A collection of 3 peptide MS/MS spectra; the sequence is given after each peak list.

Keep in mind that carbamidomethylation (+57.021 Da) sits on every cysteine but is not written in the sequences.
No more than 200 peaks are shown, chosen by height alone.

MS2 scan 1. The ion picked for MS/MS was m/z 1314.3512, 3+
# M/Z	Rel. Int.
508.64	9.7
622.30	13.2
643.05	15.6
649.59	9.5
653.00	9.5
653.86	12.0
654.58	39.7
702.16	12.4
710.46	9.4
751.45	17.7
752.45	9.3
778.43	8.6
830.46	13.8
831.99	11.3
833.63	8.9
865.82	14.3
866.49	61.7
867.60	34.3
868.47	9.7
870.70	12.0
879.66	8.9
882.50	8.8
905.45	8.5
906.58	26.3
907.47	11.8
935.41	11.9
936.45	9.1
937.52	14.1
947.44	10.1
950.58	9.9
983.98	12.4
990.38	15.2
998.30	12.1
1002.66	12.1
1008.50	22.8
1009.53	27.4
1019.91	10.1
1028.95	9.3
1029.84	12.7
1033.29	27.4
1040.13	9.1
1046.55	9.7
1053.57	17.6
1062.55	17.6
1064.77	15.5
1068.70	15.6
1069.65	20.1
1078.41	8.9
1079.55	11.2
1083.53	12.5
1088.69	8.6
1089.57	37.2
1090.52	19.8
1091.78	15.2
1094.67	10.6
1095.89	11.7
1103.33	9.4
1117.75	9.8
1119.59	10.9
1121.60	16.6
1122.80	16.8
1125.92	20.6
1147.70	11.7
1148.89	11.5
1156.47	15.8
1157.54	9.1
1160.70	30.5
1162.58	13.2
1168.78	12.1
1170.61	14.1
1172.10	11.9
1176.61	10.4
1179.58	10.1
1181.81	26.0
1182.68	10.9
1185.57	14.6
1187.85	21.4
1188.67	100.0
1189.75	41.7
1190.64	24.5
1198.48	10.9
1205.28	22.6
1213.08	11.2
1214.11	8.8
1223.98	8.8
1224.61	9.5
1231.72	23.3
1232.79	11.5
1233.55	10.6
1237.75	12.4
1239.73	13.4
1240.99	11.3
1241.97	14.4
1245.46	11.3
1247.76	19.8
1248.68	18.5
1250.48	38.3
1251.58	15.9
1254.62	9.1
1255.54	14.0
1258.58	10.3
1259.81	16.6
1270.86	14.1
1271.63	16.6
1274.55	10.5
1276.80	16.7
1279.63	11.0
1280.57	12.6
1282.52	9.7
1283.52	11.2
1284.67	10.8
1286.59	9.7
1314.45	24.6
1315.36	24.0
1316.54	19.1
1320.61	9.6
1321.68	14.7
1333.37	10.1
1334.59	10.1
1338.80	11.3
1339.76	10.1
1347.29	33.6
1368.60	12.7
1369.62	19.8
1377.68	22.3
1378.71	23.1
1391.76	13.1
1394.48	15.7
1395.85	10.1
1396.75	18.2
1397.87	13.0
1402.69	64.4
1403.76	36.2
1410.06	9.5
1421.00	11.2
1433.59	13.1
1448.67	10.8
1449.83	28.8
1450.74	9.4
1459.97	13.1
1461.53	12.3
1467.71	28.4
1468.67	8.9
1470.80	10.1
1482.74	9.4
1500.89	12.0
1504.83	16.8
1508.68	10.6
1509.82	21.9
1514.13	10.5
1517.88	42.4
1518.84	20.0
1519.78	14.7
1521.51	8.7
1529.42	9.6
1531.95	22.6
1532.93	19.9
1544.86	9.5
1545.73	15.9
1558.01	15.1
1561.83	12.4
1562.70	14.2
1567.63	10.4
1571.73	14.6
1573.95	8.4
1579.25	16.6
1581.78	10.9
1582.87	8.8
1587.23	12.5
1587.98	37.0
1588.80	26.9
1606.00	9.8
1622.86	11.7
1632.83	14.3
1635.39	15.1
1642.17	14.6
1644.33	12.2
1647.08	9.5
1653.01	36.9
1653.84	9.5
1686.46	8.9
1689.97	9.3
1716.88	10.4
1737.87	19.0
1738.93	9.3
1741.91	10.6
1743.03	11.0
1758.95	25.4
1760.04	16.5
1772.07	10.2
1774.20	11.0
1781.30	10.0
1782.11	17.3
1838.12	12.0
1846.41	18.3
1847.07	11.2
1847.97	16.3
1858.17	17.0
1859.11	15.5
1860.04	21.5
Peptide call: LHEEEIQELQAQIQEQHVQIDVDVSK(+8.01)PDLTAALR(+10.01) (almost certain)
Cleavages seen: 18 of 33
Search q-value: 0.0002
Peak assignments: 654.58 -> y6; 866.49 -> y8; 867.60 -> y8 iso1; 998.30 -> y18²⁺; 1002.66 -> y9; 1008.50 -> b8; 1089.57 -> y10; 1090.52 -> y10 iso1; 1121.60 -> b9; 1188.67 -> y11; 1189.75 -> y11 iso1; 1320.61 -> b11; 1402.69 -> y13; 1403.76 -> y13 iso1; 1448.67 -> b12; 1517.88 -> y14; 1518.84 -> y14 iso1; 1531.95 -> y27²⁺; 1561.83 -> b13; 1562.70 -> b13 iso1; 1689.97 -> b14; 1716.88 -> y30²⁺; 1758.95 -> y16; 1760.04 -> y16 iso1; 1858.17 -> y17; 1859.11 -> y17 iso1

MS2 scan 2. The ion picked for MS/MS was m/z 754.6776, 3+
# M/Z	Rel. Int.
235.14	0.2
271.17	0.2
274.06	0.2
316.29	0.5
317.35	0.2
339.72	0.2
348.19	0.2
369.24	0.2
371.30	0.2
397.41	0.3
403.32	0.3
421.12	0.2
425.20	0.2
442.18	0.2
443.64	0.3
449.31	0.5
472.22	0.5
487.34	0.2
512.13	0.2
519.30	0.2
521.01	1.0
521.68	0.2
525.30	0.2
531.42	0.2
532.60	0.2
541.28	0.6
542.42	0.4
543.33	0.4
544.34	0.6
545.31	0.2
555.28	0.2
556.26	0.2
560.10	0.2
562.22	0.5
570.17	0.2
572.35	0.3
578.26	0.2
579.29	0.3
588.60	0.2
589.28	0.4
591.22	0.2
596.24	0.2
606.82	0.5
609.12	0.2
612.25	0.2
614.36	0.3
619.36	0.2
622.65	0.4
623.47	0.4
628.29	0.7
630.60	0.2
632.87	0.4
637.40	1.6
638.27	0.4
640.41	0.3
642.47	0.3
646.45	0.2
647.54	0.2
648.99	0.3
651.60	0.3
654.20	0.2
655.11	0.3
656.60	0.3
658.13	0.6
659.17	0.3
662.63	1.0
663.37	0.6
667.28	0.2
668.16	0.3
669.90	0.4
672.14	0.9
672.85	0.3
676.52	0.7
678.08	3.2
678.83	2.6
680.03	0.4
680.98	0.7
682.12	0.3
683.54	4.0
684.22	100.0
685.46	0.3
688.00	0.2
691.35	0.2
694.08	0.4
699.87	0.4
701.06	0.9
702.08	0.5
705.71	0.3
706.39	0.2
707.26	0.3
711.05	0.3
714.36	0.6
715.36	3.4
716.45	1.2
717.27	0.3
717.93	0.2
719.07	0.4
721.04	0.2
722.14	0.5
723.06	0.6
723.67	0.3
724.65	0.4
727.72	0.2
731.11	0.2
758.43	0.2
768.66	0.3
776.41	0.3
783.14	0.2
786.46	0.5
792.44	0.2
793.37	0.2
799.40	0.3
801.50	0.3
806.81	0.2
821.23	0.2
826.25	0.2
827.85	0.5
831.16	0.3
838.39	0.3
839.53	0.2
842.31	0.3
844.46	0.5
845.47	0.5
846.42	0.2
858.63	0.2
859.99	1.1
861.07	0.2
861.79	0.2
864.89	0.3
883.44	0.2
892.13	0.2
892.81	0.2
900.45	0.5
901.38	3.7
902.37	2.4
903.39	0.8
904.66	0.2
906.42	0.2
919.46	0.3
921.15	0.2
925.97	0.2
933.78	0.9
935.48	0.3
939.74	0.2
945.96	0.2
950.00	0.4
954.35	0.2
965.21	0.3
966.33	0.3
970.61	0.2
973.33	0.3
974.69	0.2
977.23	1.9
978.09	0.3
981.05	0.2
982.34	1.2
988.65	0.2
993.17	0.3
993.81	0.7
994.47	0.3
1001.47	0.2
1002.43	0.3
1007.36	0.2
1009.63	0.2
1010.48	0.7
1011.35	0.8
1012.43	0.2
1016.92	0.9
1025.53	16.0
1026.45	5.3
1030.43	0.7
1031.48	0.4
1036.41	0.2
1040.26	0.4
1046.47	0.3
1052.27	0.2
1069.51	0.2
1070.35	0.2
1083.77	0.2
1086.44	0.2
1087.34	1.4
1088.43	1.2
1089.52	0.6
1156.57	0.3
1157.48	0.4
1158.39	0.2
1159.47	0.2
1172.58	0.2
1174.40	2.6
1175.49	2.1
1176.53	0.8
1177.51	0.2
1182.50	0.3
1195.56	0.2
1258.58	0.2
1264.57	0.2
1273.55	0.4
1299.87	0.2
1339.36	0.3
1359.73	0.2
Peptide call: VIPSFM(+15.99)CQAGDFTNHNGTGGK(+8.01) (highly likely)
Cleavages seen: 1 of 20
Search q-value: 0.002
Peak assignments: 684.22 -> y19³⁺; 1025.53 -> y19²⁺

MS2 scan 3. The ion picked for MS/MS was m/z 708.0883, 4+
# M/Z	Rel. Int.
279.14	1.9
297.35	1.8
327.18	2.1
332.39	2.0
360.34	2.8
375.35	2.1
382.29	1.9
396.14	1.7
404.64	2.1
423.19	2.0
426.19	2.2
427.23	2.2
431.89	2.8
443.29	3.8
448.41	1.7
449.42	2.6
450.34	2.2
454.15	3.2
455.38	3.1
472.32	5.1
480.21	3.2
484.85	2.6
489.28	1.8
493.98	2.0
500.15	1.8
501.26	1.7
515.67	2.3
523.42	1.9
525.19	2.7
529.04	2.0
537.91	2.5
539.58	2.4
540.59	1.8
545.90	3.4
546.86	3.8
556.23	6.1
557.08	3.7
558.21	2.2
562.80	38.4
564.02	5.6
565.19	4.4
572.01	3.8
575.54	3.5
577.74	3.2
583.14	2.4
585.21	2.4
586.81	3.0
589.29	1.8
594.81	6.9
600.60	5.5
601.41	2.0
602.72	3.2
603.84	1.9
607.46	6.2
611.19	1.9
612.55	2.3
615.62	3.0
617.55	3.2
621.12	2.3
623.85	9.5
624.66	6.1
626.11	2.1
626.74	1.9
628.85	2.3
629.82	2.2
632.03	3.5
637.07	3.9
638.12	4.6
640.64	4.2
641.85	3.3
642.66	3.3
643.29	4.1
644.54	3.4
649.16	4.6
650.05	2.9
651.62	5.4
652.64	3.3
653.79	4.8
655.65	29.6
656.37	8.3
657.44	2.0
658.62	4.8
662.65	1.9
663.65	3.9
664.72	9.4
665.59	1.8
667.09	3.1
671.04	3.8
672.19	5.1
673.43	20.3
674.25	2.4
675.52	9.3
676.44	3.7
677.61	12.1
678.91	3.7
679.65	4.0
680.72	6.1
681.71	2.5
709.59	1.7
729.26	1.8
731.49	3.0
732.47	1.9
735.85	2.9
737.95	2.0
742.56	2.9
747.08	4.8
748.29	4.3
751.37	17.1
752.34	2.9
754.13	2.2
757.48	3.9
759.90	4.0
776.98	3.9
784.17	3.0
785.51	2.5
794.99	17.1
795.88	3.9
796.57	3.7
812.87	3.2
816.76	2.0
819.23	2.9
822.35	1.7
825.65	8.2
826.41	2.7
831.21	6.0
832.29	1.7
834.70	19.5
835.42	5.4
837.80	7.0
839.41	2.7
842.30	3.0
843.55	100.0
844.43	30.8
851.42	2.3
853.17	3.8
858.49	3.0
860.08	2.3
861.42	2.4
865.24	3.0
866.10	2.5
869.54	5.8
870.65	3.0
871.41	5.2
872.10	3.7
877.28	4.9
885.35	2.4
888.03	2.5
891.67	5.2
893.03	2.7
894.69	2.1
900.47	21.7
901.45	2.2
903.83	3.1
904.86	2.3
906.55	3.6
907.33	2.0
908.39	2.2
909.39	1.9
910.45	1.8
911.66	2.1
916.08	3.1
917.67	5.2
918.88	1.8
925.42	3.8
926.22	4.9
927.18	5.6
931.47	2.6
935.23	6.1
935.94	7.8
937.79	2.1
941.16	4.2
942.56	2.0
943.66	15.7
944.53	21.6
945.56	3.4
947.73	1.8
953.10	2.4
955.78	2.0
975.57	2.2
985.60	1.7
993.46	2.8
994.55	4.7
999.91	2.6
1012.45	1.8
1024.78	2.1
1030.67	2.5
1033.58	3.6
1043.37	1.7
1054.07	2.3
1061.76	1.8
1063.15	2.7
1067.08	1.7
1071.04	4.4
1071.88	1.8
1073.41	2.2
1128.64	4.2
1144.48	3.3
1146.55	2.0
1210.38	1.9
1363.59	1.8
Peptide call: NSTGSQDGPVSNPSSSNSSQDSLHK(+8.01)APK(+8.01) (highly likely)
Cleavages seen: 5 of 27
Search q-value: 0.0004
Peak assignments: 562.80 -> y16³⁺; 623.85 -> y18-H2O³⁺; 655.65 -> b14-H2O²⁺ or y12-H2O²⁺; 664.72 -> b14²⁺ or y12²⁺; 673.43 -> b7-NH3; 674.25 -> b7-NH3 iso1; 751.37 -> y14²⁺; 794.99 -> y15²⁺; 796.57 -> y7; 834.70 -> y16-H2O²⁺; 843.55 -> y16²⁺ or b18-H2O²⁺; 900.47 -> y17²⁺; 943.66 -> b10 or y18²⁺; 1144.48 -> b12

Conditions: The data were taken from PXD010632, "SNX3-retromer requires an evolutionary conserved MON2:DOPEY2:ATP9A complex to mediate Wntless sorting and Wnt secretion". The sample originates from Homo sapiens. The sample: strain: RPE-1; material: cell lysate; extract: GFP nanotrap immunoprecipitation; silac channels: GFP (light), GFP-SNX3 (medium), GFP-SNX12 (heavy). Peptides were produced with trypsin as the protease. The spectra come from LTQ Orbitrap Velos, and fragmentation was by CID. MS2 resolution: low (0.5 m/z tolerance).